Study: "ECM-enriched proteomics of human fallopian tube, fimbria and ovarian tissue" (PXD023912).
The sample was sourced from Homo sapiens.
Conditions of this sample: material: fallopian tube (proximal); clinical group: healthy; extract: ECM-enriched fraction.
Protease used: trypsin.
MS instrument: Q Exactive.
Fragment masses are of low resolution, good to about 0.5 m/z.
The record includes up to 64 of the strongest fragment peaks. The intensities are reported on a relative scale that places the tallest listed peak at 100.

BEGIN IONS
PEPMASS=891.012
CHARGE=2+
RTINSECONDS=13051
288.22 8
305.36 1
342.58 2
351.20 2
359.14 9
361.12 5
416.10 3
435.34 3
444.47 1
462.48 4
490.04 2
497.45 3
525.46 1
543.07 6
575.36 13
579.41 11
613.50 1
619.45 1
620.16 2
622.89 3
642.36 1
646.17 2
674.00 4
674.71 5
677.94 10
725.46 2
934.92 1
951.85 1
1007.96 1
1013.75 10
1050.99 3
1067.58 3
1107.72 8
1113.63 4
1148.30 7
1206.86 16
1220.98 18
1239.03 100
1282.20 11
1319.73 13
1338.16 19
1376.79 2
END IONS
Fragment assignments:
- 575.36: y5
- 288.22: b3 +TGE
- 416.10: b4 +K
- 1107.72: b10
- 1206.86: b11 +V
- 497.45: b5-H2O
- 725.46: b7-NH3
Interpretation: TGEKVKVEHVVSVLEK (confidence 0.90)
Modifications: none | Formula: C79H137N21O25 | Calculated monoisotopic mass: 1780.0094 Da | Cleavages seen: 4 of 15 | Source protein: UDP-glucose:glycoprotein glucosyltransferase 1 (UGGT1, Q9NYU2)